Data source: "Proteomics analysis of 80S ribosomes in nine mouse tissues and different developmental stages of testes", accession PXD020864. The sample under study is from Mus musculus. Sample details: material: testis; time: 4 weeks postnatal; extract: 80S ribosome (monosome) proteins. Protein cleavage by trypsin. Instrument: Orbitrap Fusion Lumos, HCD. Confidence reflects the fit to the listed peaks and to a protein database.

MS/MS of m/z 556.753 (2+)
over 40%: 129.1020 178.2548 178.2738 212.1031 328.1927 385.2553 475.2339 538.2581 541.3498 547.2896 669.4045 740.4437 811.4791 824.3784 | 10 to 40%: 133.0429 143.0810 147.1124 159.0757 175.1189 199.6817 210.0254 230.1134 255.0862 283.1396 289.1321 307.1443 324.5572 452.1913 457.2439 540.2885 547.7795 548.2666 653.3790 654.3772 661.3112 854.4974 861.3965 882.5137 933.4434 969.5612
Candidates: {"C(+57.02)KYWPAC(+57.02)K": "99%"}
Modified residues: carbamidomethylation on C1 and carbamidomethylation on C7 | Intensity explained: 21% | Protein's organism: Mus musculus | Stretches of unproven order: C1-K2, P5-A6
Interpreted peaks:
y1 147.1124
y2 307.1443
y4 475.2339
y5 661.3112
y6 824.3784
b2 289.1321
b3 452.1913
y1-H2O 129.1020
a1 133.0429
Another precursor seems to contribute: AASAAAQGVPLR (2+), giving b2 143.0810, y1 175.1189, b3 230.1134, y3 385.2553, y6 669.4045, y7 740.4437, y8 811.4791, y9 882.5137